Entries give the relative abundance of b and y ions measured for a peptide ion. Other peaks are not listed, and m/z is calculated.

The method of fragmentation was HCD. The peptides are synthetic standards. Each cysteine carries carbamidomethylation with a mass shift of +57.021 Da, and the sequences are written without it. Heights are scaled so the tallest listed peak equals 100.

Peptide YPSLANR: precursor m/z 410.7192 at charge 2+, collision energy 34
175.119 22 y1+
261.123 4 b2+
289.162 3 y2+
329.188 22 y6++
348.155 1 b3+
360.199 18 y3+
461.239 1 b4+
473.283 30 y4+
560.315 100 y5+
657.368 36 y6+

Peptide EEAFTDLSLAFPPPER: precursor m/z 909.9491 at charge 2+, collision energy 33
175.119 100 y1+
259.092 29 b2+
595.320 89 y5+
742.388 42 y6+
813.425 34 y7+
1013.541 29 y9+
1241.652 24 y11+
1489.769 15 y13+

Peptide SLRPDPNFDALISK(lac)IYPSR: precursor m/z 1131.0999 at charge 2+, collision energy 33
175.119 7 y1+
201.123 3 b2+
357.224 14 b3+
359.204 6 y3+
522.267 5 y4+
557.270 2 b10++
569.304 100 b5+
835.467 2 y6+
922.499 3 y7+
1035.583 3 y8+
1042.495 13 b9+
1148.667 2 y9+
1219.704 21 y10+
1226.616 2 b11+
1334.731 4 y11+
1426.733 2 b13+
1481.800 2 y12+
1692.896 47 y14+
1739.933 2 b15+
1904.975 5 y16+

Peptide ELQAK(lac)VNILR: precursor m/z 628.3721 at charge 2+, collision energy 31
175.119 100 y1+
243.134 30 b2+
288.203 94 y2+
371.193 15 b3+
401.287 9 y3+
442.230 21 b4+
507.309 4 y8++
515.330 68 y4+
614.398 62 y5+
642.346 4 b5+
741.414 1 b6+
814.515 37 y6+
855.457 3 b7+
885.552 50 y7+
1013.610 30 y8+

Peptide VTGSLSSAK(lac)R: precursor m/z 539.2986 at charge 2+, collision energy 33
175.119 8 y1+
201.123 25 b2+
258.145 2 b3+
310.672 1 y5++
345.177 5 b4+
367.214 1 y6++
375.235 3 y2+
410.730 1 y7++
439.241 1 y8++
446.272 7 y3+
458.261 1 b5+
489.764 2 y9++
533.304 22 y4+
545.293 1 b6+
620.336 69 y5+
703.362 1 b8+
733.420 26 y6+
820.452 16 y7+
877.474 100 y8+
978.521 29 y9+

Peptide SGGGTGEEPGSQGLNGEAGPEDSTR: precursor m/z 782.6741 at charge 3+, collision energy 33
175.119 57 y1+
352.664 15 y6++
363.199 32 y3+
381.175 10 y7++
478.226 23 y4+
675.258 16 b8+
704.321 40 y6+
761.342 100 y7+
832.380 87 y8+
836.382 25 y17++
961.422 15 y9+
1018.444 37 y10+
1101.444 18 b13+
1132.487 54 y11+

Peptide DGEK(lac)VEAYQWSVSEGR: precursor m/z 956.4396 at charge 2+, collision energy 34
173.056 3 b2+
175.119 35 y1+
232.140 20 y2+
302.098 13 b3+
361.183 4 y3+
448.215 25 y4+
502.214 34 b4+
547.283 8 y5+
556.262 2 y9++
601.283 9 b5+
634.315 28 y6+
730.325 3 b6+
801.362 4 b7+
820.395 28 y7+
948.453 36 y8+
1111.517 42 y9+
1182.554 50 y10+
1311.596 100 y11+
1410.665 41 y12+
1610.781 6 y13+

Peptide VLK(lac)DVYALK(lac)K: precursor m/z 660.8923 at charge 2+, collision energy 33
147.113 54 y1+
213.160 24 b2+
347.229 61 y2+
413.276 21 b3+
460.313 35 y3+
528.303 18 b4+
531.350 37 y4+
554.816 14 y8++
694.413 48 y5+
793.482 35 y6+
861.472 12 b7+
908.509 100 y7+
1108.625 96 y8+
1221.709 11 y9+

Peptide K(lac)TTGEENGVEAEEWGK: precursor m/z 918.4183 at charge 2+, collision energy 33
147.113 17 y1+
204.134 53 y2+
302.171 64 b2+
390.214 100 y3+
403.219 42 b3+
519.256 55 y4+
589.283 11 b5+
648.299 35 y5+
718.325 11 b6+
719.336 67 y6+
832.368 6 b7+
848.378 85 y7+
947.447 24 y8+
1004.468 58 y9+
1118.511 56 y10+
1247.554 48 y11+
1376.596 13 y12+
1433.618 49 y13+
1534.666 61 y14+
1635.713 17 y15+

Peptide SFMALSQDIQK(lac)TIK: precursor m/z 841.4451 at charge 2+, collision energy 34
147.113 22 y1+
235.108 82 b2+
260.197 7 y2+
361.245 17 y3+
366.148 65 b3+
437.185 32 b4+
550.269 7 b5+
561.361 25 y4+
689.419 26 y5+
802.503 21 y6+
917.530 32 y7+
1045.589 25 y8+
1132.621 100 y9+
1245.705 38 y10+
1316.742 29 y11+
1447.782 8 y12+

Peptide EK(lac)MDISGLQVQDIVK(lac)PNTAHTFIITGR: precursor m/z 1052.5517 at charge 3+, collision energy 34
175.119 17 y1+
232.140 4 y2+
330.166 35 b2+
333.188 8 y3+
446.272 12 y4+
559.356 8 y5+
664.359 19 y12++
689.317 9 b5+
706.425 8 y6+
764.418 10 y13++
807.472 14 y7+
944.531 13 y8+
1015.568 7 y9+
1105.600 5 y19++
1116.616 6 y10+
1327.712 100 y12+
1527.828 25 y13+
1626.896 18 y14+